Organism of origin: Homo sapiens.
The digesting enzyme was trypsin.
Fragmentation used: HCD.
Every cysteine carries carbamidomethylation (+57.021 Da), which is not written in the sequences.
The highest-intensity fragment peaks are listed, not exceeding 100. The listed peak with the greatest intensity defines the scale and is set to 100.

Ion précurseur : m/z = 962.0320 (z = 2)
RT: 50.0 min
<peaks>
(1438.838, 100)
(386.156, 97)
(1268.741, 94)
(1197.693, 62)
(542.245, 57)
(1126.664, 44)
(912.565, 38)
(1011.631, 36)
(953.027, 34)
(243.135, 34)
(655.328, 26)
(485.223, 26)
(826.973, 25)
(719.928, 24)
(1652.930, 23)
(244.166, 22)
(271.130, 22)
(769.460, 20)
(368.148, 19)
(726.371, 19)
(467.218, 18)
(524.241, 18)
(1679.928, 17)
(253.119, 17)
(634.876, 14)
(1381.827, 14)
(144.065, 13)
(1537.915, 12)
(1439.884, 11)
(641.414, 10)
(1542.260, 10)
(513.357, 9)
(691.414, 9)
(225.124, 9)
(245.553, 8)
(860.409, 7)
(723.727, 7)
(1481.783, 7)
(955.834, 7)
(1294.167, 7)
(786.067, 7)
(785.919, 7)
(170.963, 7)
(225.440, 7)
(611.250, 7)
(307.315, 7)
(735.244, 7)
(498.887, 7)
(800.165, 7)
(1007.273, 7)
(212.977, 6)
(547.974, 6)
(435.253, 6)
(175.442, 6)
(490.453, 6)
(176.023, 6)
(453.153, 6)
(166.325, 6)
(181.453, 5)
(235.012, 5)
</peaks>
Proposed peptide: [Acetyl]-EVDVGLAADVGTLQRLPK - firm, 99%
Modifications: acetylation on the N-terminus
Precursor mass error: +1.1 ppm
Matched intensity: 83%
Bonds covered: 12 of 17
Protein's organism: Homo sapiens
Neutral mass: 1922.049 Da
Residues the ladder does not order: E1-V2, G11-L13, R15-L16, P17-K18
Labelled peaks:
* 144.065 = a1
* 243.135 = a2
* 244.166 = y2
* 253.119 = b2-18
* 271.130 = b2
* 368.148 = b3-18
* 386.156 = b3
* 467.218 = b4-18
* 485.223 = b4
* 513.357 = y4
* 524.241 = b5-18
* 542.245 = b5
* 634.876 = y12^2+
* 641.414 = y5
* 655.328 = b6
* 691.414 = y13^2+
* 719.928 = y14^2+
* 726.371 = b7
* 769.460 = y15^2+
* 826.973 = y16^2+
* 912.565 = y8
* 953.027 = p-18^2+
* 1011.631 = y9
* 1126.664 = y10
* 1197.693 = y11
* 1268.741 = y12
* 1381.827 = y13
* 1438.838 = y14
* 1537.915 = y15
* 1652.930 = y16
* 1679.928 = b16